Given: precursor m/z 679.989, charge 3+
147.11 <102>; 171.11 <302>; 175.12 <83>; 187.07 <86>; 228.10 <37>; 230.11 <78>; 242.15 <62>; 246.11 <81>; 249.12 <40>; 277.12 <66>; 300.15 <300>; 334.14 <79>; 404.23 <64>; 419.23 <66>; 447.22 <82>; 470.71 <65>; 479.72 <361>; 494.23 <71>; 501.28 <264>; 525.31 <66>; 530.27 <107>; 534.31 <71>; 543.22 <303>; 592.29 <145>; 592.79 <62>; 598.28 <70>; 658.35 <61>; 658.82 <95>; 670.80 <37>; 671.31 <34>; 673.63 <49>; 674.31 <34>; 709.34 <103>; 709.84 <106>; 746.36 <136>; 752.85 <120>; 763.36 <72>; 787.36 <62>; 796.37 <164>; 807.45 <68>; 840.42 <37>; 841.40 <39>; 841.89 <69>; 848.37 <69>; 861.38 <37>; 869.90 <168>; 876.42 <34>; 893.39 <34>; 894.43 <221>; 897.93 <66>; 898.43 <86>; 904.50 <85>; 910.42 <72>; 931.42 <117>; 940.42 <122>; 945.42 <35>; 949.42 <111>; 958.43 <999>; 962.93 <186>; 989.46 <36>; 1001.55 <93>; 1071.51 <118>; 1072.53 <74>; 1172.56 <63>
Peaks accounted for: y(1) (147.11); b(2) (171.11); GE internal (187.07); STG-H2O internal (228.10); STG internal (246.11); EF-CO internal (249.12); EF internal (277.12); b(3) (300.15); GEF internal (334.14); a(4) (419.23); b(4) (447.22); y(8)-H2O²⁺ (470.71); y(8)²⁺ (479.72); y(4) (530.27); y(12)²⁺ (658.82); precursor-NH3³⁺ (674.31); y(13)²⁺ (709.34); y(13)²⁺ iso1 (709.84); y(6) (746.36); y(14)²⁺ (752.85); y(15)-H2O²⁺ (787.36); y(15)²⁺ (796.37); b(9)-H2O (848.37); y(7) (861.38); y(16)²⁺ (869.90); y(8)-CH4SO (894.43); y(8)-H2O (940.42); b(10)-H2O (949.42); y(8) (958.43); y(18)²⁺ (962.93); y(9) (1071.51); y(10) (1172.56)
First choice: IGEFSSTGSTLPDTDHM(ox)VK
Conf.: 99%
Other candidates: none in contention
Formula: C86H136N22O33S | Matched intensity: 65% | Bonds covered: 14 of 18 | From protein: Zinc finger and BTB domain-containing protein 38 (ZBTB38, Q8NAP3) | Position in protein: 434-452 | Observed mass: 2036.945 Da | Order taken from the database: G8-S9, T14-D15, H16-V18

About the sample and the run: This sample is of Homo sapiens origin. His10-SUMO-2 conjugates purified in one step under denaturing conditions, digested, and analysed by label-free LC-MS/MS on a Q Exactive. Recorded for this sample: strain: U2OS; treatment: hydroxyurea; time: 24 h; extract: His10-SUMO-2 conjugate purification (denaturing). Digestion of the proteins employed trypsin. Fragmentation method: HCD.